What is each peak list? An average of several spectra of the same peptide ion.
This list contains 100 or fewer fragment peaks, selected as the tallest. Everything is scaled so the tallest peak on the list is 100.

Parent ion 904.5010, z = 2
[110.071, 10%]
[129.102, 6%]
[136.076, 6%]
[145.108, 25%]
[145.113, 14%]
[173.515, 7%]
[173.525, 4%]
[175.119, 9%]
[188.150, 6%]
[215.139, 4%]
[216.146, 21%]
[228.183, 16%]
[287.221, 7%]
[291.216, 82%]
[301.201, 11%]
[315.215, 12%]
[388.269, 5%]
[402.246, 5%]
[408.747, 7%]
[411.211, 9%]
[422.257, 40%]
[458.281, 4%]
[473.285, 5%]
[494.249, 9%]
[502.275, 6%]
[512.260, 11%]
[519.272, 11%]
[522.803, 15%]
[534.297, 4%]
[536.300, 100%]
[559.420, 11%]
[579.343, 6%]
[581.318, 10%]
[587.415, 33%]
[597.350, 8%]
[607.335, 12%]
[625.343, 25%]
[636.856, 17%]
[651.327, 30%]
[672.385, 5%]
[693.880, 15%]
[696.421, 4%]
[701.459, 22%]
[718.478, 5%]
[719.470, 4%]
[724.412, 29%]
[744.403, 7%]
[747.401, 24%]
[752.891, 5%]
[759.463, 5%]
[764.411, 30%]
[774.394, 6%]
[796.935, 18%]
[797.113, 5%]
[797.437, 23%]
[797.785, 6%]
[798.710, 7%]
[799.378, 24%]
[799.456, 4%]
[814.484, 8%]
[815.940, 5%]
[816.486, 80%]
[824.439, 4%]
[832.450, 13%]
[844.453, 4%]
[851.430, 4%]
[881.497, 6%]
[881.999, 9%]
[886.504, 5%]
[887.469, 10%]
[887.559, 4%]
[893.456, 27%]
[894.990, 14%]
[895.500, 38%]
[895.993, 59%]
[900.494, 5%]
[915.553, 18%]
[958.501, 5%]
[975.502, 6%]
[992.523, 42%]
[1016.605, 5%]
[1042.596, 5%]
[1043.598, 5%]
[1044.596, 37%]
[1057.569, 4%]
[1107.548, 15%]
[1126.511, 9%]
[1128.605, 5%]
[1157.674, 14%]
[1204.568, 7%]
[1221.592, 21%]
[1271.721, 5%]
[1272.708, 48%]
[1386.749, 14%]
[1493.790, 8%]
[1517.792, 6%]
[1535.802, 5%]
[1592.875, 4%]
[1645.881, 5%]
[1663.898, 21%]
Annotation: 291.216 y1 +K(itraq4); 422.257 y2 +M; 536.300 y3 +N; 651.327 y4 +D; 764.411 y5 +I; 893.456 y6 +E; 992.523 y7 +V; 1107.548 y8 +D; 1221.592 y9 +N; 1493.790 y10 +K(itraq4); 747.401 y10++; 1592.875 y11 +V; 796.935 y11++; 216.146 b1 +(itraq4)-A; 315.215 b2 +V; 587.415 b3 +K(itraq4); 701.459 b4 +N; 816.486 b5 +D; 915.553 b6 +V; 458.281 b6++; 1044.596 b7 +E; 522.803 b7++; 1157.674 b8 +I; 579.343 b8++; 1272.708 b9 +D; 636.856 b9++; 1386.749 b10 +N; 693.880 b10++; 1517.792 b11 +M; 519.272 y3-NH3; 975.502 y7-NH3; 1204.568 y9-NH3; 799.456 b5-NH3; 188.150 a1; 287.221 a2; 559.420 a3; 887.559 a6; 1016.605 a7; 895.500 p-H2O++; 895.993 p-NH3++; 502.275 internal K(itraq4)ND; 145.108 whole tag; 797.437 y11++ isotope
Top candidate: (itraq4)-AVK(itraq4)NDVEIDNMK(itraq4)
Confidence in the match: confident
Lower-ranked matches: none
Formula: C69[13C]9H134N19[15N]3O24S
Calculated mass: 1806.9875 Da
Protein: Aminopeptidase P (APP, A0A144A2H0)
Order not fixed by the main ion series: none

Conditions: The sample under study is from Plasmodium falciparum. Frag. method: HCD.